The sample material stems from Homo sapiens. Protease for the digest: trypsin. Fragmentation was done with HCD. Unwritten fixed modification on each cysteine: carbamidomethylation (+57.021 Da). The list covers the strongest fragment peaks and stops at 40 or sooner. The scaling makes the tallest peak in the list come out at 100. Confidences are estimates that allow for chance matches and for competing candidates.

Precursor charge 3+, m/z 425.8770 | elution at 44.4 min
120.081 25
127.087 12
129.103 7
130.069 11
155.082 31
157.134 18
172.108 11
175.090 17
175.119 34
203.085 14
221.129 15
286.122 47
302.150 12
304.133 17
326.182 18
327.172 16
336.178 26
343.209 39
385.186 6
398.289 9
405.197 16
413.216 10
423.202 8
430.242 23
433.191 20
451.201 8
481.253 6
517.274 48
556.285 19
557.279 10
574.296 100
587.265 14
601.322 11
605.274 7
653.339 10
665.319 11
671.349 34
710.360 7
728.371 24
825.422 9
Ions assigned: 175.12 -> y1 +R, 343.21 -> y3 +PA, 172.11 -> y3 2+, 430.24 -> y4 +S, 517.27 -> y5 +S, 574.30 -> y6 +G, 671.35 -> y7 +P, 336.18 -> y7 2+, 728.37 -> y8 +G, 825.42 -> y9 +P, 413.22 -> y9 2+, 203.09 -> b2 +MA, 304.13 -> b3 +T, 451.20 -> b4 +F, 605.27 -> b6 +PG, 326.18 -> y3-NH3, 556.29 -> y6-H2O, 653.34 -> y7-H2O, 327.17 -> y7-H2O 2+, 710.36 -> y8-H2O, 286.12 -> b3-H2O, 433.19 -> b4-H2O, 587.27 -> b6-H2O, 175.09 -> a2, 127.09 -> internal-PG-CO, 155.08 -> internal-PG, 302.15 -> internal-FPG, 120.08 -> imm. F
Best match: MATFPGPGSSPAR, probability 0.99
Modifications: none; Chemical formula: C55H86N16O17S; Mass error: +1.1 ppm; Share of listed intensity explained: 84%; Bond coverage: 10 of 12; Source protein: Interleukin-1 receptor-associated kinase-like 2 (IRAK2, O43187); Protein positions: 135-147